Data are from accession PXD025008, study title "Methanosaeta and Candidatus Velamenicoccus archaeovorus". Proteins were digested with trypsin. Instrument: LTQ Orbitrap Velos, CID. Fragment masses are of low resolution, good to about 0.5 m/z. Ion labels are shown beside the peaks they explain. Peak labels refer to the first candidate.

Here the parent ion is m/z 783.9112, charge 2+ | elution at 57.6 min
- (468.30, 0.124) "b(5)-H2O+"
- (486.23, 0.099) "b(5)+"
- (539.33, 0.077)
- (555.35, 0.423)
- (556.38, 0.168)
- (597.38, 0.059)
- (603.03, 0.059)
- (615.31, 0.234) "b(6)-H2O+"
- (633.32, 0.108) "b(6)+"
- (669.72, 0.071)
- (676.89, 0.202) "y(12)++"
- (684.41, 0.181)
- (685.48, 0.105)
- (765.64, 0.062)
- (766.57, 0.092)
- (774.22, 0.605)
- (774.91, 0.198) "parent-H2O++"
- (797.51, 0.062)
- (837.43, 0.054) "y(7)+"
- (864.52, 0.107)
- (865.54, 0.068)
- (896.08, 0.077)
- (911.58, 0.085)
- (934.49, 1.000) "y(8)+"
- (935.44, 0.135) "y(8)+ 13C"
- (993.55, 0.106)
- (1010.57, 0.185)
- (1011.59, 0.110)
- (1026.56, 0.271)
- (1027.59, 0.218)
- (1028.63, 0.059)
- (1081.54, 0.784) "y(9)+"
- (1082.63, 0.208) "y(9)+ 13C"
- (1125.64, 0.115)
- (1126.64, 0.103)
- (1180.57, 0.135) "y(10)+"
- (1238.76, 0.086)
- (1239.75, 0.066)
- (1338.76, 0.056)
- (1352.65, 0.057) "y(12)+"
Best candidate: TITAVFPGAEIYER
Probability: 0.90
Runners-up: -
Mods: none
Molecular formula: C72H111N17O22
Calculated mass: 1565.8090 Da
Precursor error: -0.7 ppm
Matched intensity: 48%
Cleavages seen: 5 of 13
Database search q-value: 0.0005
Measured neutral mass: 1565.808 Da
Order not fixed by the main ion series: T1-I2, T3-A4, G8-R14